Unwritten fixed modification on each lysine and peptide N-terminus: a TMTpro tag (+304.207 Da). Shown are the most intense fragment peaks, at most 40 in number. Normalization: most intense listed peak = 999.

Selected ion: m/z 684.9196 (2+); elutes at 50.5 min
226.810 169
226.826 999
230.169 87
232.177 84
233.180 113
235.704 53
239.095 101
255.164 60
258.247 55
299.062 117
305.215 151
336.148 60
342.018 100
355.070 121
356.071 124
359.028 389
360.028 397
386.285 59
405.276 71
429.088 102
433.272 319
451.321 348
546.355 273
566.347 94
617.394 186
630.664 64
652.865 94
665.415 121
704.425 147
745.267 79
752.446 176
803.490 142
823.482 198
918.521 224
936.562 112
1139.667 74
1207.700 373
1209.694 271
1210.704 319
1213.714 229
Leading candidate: QLASVDK
Probability: 0.99
Modified residues: only the fixed ones | Intensity explained: 35% | Cleavages seen: 6 of 6 | Order not shown by the fragments: none
Explained peaks:
305.22  cleaved tag
405.28  a1
433.27  b1
451.32  y1
546.36  b2
566.35  y2
617.39  b3
665.42  y3
704.43  b4
752.45  y4
803.49  b5
823.48  y5
918.52  b6
936.56  y6

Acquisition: The digestion used trypsin. The instrument used was Orbitrap Fusion Lumos.